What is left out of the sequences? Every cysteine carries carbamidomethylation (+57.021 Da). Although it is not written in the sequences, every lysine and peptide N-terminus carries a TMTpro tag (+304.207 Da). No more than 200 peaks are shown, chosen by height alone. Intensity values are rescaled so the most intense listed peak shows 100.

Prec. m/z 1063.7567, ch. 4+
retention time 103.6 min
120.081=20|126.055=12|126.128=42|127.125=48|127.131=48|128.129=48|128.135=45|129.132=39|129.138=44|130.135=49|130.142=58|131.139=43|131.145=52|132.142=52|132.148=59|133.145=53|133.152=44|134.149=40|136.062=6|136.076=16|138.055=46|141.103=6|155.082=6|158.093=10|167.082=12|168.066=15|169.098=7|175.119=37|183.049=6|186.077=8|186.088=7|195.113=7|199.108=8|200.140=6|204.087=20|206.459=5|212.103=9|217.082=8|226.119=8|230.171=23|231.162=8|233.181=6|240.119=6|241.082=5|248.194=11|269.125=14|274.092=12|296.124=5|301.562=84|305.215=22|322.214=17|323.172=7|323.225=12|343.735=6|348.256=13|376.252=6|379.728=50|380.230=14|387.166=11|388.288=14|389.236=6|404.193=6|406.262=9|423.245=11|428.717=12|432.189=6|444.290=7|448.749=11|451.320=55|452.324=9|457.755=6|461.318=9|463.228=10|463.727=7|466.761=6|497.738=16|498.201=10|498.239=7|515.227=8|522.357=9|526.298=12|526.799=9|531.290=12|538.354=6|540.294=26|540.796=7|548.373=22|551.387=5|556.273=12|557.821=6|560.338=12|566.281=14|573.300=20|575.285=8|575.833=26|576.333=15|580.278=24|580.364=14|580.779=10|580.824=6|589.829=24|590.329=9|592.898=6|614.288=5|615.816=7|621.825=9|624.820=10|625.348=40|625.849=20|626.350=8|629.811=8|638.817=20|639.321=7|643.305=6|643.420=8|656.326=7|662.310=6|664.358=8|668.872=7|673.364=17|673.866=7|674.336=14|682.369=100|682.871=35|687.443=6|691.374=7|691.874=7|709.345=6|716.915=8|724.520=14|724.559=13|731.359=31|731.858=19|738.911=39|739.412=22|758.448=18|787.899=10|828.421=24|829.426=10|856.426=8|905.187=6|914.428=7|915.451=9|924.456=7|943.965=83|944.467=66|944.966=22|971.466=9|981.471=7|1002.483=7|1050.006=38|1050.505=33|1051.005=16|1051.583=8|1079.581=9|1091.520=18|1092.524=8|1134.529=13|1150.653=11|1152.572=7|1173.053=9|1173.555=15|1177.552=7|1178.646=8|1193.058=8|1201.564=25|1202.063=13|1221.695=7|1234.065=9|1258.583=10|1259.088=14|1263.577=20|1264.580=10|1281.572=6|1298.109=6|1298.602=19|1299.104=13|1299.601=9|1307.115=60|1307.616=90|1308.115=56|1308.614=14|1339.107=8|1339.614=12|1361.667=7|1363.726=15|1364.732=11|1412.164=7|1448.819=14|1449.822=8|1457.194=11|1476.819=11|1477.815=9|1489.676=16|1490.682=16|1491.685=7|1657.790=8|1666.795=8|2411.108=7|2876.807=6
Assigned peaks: none made
Top hit: none found

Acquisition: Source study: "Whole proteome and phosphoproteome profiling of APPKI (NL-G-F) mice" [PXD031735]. The sample was obtained from Mus musculus. Experimental condition: material: brain. Digestion of the proteins employed trypsin. Data were collected with HCD fragmentation on Q Exactive HF.